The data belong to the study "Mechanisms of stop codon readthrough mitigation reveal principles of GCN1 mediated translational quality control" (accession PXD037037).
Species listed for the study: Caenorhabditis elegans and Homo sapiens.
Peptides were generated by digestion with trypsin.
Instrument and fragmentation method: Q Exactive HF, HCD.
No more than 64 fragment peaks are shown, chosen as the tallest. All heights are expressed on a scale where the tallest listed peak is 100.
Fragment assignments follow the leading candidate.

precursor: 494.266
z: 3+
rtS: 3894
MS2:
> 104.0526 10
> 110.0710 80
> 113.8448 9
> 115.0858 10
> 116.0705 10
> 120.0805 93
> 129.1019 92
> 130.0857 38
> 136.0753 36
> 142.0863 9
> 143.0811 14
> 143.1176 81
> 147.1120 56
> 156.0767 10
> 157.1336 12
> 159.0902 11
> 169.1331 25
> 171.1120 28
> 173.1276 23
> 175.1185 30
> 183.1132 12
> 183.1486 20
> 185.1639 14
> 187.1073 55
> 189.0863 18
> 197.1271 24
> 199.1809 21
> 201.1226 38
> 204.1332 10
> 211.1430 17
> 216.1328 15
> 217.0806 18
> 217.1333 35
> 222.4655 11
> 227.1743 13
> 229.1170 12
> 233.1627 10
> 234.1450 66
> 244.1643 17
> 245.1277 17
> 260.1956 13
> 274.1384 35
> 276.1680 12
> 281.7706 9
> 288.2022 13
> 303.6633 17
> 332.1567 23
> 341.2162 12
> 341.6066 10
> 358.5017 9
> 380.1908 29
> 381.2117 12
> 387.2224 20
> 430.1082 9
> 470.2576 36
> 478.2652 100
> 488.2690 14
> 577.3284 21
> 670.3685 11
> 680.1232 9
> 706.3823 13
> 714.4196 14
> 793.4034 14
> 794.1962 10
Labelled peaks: y1 at 147.1120 | y2 at 234.1450 | y3 at 381.2117 | y4 at 478.2652 | y5 at 577.3284 | y6 at 706.3823 | y7 at 793.4034 | b2 at 274.1384 | b3 at 387.2224 | b4 at 488.2690 | y1-H2O at 129.1019 | y1-NH3 at 130.0857 | y2-H2O at 216.1328 | b4-H2O at 470.2576 | b6-H2O at 670.3685 | internal PFS at 332.1567 | immonium F at 120.0805
ID: SK(cm)ITVTSEVPFSK (prob. 75%) / something unlisted (prob. 25%)